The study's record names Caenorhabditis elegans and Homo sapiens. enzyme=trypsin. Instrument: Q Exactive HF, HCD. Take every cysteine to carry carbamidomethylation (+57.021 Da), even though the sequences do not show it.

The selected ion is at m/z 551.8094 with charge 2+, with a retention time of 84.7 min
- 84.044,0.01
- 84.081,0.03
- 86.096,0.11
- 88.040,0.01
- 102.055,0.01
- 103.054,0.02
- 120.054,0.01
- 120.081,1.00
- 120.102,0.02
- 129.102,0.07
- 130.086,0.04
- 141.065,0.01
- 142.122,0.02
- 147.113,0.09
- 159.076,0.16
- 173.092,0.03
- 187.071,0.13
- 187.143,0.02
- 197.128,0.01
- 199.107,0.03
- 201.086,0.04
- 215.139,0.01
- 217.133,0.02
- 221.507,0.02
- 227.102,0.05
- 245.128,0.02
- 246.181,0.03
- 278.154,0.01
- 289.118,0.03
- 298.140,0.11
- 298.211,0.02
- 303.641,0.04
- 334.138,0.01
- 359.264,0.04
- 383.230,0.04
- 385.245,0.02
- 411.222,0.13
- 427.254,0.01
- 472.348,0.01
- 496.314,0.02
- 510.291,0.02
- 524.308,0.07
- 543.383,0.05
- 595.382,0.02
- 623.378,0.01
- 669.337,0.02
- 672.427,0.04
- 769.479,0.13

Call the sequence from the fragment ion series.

The 2+ precursor ion, m/z 551.8094, has neutral mass 1101.604 Da.

y ladder from the C-terminus, baseline water + proton = 19.018:
y1 147.113: +128.095 = K
y2 246.181: +99.068 = V
y3 359.264: +113.083 = L/I
y4 472.348: +113.084 = L/I
y5 543.383: +71.035 = A
y6 672.427: +129.044 = E
y7 769.479: +97.052 = P
Remaining mass between the last y ion and MH+: 333.13 = a gap that may be F + W, or M(+15.99) + W (this step gives no order)

Reading from the N-terminal end, the b series starts at a proton (1.007):
b(n) 187.071: +186.064 = a gap that may be W, or A + D, or E + G (this step gives no order)
b(n) 334.138: +147.067 = F

These steps get as far as [gap 186.064]FPEALLVK, leaving the gaps open. Read L as L or I.

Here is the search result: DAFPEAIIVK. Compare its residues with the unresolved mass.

DA accounts for the 186.064 gap (calc. 186.064).
The whole peptide comes to 1101.607 Da, against 1101.604 measured.

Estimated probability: 99%
Fragment matches:
mz,ion
120.081,imm. F
159.076,a2
187.071,b2
769.479,y7
411.222,internal-PEAI
298.140,internal-PEA
86.096,imm. L/I
147.113,y1
524.308,internal-PEAII
129.102,y1-H2O
227.102,internal-PE
543.383,y5
359.264,y3
130.086,y1-NH3
672.427,y6
201.086,internal-EA
84.081,imm. K-NH3
199.107,internal-PE-CO
246.181,y2
173.092,internal-EA-CO
298.211,internal-AII
385.245,y7++
245.128,internal-FP
217.133,internal-FP-CO
623.378,internal-PEAIIV
84.044,imm. E-H2O
334.138,b3
88.040,a1
427.254,internal-EAII
102.055,imm. E
472.348,y4